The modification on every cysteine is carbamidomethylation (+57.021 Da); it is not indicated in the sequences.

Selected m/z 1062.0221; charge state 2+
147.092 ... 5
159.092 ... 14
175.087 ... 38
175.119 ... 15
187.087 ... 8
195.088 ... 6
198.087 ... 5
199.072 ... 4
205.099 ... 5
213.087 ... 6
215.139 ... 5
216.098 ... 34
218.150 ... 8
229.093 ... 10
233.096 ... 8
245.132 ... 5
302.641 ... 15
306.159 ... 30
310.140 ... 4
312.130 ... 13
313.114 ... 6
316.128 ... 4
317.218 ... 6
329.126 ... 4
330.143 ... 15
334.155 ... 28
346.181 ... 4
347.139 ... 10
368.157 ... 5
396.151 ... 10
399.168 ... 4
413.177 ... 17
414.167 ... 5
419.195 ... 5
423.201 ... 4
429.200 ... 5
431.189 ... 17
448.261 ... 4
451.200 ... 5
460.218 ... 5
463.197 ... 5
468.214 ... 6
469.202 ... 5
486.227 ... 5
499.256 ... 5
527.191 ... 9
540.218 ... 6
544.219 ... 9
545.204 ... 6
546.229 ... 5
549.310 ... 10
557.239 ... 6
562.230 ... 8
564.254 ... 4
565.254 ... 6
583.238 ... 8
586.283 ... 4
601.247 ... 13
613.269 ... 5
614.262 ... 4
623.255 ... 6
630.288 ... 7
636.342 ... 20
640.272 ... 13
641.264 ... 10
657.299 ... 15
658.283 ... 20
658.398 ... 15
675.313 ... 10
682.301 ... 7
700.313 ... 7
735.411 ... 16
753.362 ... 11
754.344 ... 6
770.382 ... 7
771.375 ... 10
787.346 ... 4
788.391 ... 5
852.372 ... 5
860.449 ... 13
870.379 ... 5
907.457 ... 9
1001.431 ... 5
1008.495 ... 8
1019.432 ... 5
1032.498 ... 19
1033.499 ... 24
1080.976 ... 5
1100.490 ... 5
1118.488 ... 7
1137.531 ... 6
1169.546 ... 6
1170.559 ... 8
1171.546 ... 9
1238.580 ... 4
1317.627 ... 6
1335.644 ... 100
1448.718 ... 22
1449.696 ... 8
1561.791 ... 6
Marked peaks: 218.150 [y2 +AK] | 317.218 [y3 +V] | 448.261 [y4 +M] | 549.310 [y5 +T] | 636.342 [y6 +S] | 735.411 [y7 +V] | 907.457 [y9 +GD] | 1008.495 [y10 +T] | 1137.531 [y11 +E] | 1238.580 [y12 +T] | 1335.644 [y13 +P] | 1448.718 [y14 +L] | 1561.791 [y15 +L] | 216.098 [b2 +TN] | 330.143 [b3 +N] | 431.189 [b4 +T] | 562.230 [b5 +M] | 675.313 [b6 +L] | 788.391 [b7 +L] | 1317.627 [y13-H2O] | 198.087 [b2-H2O] | 199.072 [b2-NH3] | 312.130 [b3-H2O] | 313.114 [b3-NH3] | 413.177 [b4-H2O] | 414.167 [b4-NH3] | 544.219 [b5-H2O] | 545.204 [b5-NH3] | 657.299 [b6-H2O] | 658.283 [b6-NH3] | 770.382 [b7-H2O] | 771.375 [b7-NH3] | 205.099 [int(TM-CO)] | 229.093 [int(NN)] | 233.096 [int(TM)] | 245.132 [int(ML)] | 329.126 [int(NTM-H2O)] | 346.181 [int(TML)] | 347.139 [int(NTM)] | 419.195 [int(VSTM)] | 429.200 [int(PTET)] | 601.247 [int(PTETGD)]
Ranking:
1. TNNTMLLPTETGDVSTMVAK - 98%
Modified residues: none | Chemical formula: C88H151N23O33S2 | Mass error: +0.5 ppm | Intensity explained: 50% | From protein: Stomatin protein 2 (EmuJ_000951400, A0A068YHZ2) | Residues whose order the peaks leave open: T1-N2, G12-D13, A19-K20

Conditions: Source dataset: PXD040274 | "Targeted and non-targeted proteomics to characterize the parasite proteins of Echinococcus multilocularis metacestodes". The origin of the sample is Echinococcus multilocularis. Experimental condition: material: metacestode vesicle tissue; method: nanoLC C18, Q Exactive, data-dependent label-free. Enzyme used for proteolysis: trypsin. How were the ions fragmented? By HCD.